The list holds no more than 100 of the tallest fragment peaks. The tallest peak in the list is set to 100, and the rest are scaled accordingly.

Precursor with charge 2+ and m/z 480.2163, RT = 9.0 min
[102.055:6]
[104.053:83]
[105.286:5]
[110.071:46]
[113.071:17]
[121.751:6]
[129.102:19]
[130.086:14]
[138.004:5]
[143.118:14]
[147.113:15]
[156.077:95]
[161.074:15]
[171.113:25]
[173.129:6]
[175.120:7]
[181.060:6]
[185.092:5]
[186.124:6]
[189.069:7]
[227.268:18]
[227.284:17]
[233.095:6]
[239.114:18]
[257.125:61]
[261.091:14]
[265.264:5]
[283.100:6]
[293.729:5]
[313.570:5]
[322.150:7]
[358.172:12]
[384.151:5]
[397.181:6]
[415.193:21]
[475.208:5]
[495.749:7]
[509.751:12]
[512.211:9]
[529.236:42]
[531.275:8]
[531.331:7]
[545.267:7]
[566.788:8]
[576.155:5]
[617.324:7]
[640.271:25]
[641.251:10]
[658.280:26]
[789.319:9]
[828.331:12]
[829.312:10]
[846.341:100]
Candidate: IGMENGTTH (99%)
PTMs: none | Molecular formula: C38H62N12O15S | Calculated mass: 958.4178 Da | Cleavage: one end was not made by the enzyme | Order not shown by the fragments: none
Identified fragments:
imm. E 102.055
imm. M 104.053
imm. H 110.071
a2 143.118
y1 156.077
internal-GM-CO 161.074
b2 171.113
internal-GM 189.069
internal-ME-CO 233.095
y2-H2O 239.114
y2 257.125
internal-ME 261.091
y3 358.172
y4-H2O 397.181
y4 415.193
y5-NH3 512.211
y5 529.236
y6-H2O 640.271
y6-NH3 641.251
y6 658.280
y7 789.319
y8-H2O 828.331
y8-NH3 829.312
y8 846.341

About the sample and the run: For digestion, trypsin was used. Precursor fragmentation: HCD.